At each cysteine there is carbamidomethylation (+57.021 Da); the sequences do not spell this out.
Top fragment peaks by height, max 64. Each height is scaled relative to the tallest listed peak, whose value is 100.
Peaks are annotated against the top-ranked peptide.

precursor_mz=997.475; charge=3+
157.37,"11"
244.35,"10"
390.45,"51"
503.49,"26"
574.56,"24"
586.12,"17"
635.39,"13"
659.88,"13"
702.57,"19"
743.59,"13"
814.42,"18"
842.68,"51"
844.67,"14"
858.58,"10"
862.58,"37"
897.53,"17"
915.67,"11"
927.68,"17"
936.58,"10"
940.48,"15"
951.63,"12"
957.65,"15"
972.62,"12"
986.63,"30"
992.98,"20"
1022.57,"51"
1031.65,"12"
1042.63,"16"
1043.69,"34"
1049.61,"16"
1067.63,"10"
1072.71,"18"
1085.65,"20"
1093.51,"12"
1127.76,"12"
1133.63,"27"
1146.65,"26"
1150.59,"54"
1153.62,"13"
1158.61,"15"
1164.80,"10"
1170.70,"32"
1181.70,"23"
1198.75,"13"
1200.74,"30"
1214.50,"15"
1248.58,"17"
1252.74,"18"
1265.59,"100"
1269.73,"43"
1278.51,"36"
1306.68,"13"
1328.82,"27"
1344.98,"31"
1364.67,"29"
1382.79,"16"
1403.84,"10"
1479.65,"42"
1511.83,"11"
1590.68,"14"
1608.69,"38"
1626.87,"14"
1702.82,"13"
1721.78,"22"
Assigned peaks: y3 (390.45), y4 (503.49), y5 (574.56), y6 (702.57), y7 (862.58), y8 (1022.57), y9 (1150.59), y10 (1265.59), y11 (1364.67), y12 (1479.65), y13 (1608.69), y14 (1721.78), y24 2+ (1403.84), b8 (814.42), b9 (927.68), b10 (1042.63), b11 (1170.70), b11 2+ (586.12), b12 (1269.73), b12 2+ (635.39), b13 (1382.79), b14 (1511.83), b15 (1626.87), b24 2+ (1344.98), y9-NH3 (1133.63), y10-NH3 (1248.58), b11-NH3 (1153.62), b12-NH3 (1252.74)
Suggested sequence: AIGWGNKSLDQVLEDVDQCCQALSQR
Est. probability: 99%
Runners-up: none in contention
Modified residues: only the fixed ones
Elemental formula: C124H200N38O44S2
Theoretical neutral mass: 2989.4022 Da
Intensity explained: 56%
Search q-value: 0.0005
Protein: Metaxin-2 (MTX2, A0A6J0UUM1)
Observed mass: 2989.403 Da

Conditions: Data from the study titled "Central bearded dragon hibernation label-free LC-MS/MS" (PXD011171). The material is from Pogona vitticeps. For digestion, trypsin was used. Instrument: Orbitrap Fusion Lumos. Fragment masses are of low resolution, good to about 0.5 m/z.